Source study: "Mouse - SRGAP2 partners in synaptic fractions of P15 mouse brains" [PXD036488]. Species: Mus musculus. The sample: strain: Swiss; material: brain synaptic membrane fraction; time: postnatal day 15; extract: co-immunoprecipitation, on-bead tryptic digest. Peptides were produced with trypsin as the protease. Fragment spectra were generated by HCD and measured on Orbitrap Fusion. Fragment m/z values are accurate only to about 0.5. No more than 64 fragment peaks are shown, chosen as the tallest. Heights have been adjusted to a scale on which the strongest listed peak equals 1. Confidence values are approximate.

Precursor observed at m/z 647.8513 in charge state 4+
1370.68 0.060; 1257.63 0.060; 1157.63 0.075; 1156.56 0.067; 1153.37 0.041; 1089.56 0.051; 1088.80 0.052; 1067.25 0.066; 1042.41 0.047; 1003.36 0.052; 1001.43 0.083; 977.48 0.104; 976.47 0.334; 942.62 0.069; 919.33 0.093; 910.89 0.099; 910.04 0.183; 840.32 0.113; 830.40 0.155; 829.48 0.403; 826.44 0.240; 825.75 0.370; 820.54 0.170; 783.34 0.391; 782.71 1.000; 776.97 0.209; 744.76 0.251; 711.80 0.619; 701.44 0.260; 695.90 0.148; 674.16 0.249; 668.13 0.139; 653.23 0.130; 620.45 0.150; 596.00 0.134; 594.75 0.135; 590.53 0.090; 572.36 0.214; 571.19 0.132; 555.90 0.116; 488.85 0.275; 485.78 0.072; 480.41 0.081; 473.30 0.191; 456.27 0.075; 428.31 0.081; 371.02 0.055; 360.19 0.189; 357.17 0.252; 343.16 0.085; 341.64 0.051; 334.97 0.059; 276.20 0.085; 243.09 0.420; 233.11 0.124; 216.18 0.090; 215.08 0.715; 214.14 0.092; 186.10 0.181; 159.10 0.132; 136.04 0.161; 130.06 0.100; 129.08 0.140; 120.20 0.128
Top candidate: LENVLNRASNTADTLFQEVLGRK
Reliability: confident
Mods: none | Formula: C111H186N34O37 | Error: +1.7 ppm | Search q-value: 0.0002 | Protein's organism: Mus musculus | Order not fixed by the main ion series: N6-A8, S9-A12, D13-L15, G21-K23
Fragment annotation: 120.20 (Imm-F) | 129.08 (y1-H2O+) | 215.08 (a2+) | 243.09 (b2+) | 343.16 (y3-NH3+) | 357.17 (b3+) | 360.19 (y3+) | 473.30 (y4+) | 488.85 (y8++) | 572.36 (y5+) | 653.23 (y11++) | 674.16 (y18+++) | 701.44 (y6+) | 711.80 (y19+++) | 744.76 (y20+++) | 782.71 (y21+++) | 825.75 (y22+++) | 829.48 (y7+) | 830.40 (y7+ iso1) | 840.32 (y15++) | 976.47 (y8+) | 977.48 (y8+ iso1) | 1067.25 (y19++) | 1370.68 (a13+)